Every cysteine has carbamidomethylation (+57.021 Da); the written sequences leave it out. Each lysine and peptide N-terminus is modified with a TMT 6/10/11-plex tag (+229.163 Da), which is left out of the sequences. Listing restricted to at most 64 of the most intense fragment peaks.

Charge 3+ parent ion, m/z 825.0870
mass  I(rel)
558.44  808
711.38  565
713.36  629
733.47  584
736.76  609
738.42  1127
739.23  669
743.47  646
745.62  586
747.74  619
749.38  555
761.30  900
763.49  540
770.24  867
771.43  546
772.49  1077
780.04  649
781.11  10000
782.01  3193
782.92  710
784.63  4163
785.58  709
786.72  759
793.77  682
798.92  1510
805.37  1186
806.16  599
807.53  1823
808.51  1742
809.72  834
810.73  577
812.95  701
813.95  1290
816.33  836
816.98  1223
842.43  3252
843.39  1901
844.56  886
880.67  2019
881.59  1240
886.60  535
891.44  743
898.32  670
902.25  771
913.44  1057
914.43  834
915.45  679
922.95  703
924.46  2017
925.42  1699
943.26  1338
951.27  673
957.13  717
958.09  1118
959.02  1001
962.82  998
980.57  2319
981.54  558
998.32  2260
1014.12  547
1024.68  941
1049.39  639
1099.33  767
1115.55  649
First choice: NVSTGDVNVEMNAAPGVDLTQL [weak]
Precursor neutral mass: 2472.239 Da
Peak identities: 781.11 (b13^2+), 807.53 (b14-H2O^2+), 816.33 (b14^2+), 842.43 (y8), 843.39 (y8 13C), 913.44 (y9), 943.26 (b17^2+), 1115.55 (b9)

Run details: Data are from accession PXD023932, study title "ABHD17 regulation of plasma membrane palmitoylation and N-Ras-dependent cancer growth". The material is from Homo sapiens. Experimental condition: strain: OCI-AML3; material: cells. Proteolysis: trypsin. Ion dissociation was performed by CID. The fragment scans are low resolution (about ±0.5 m/z).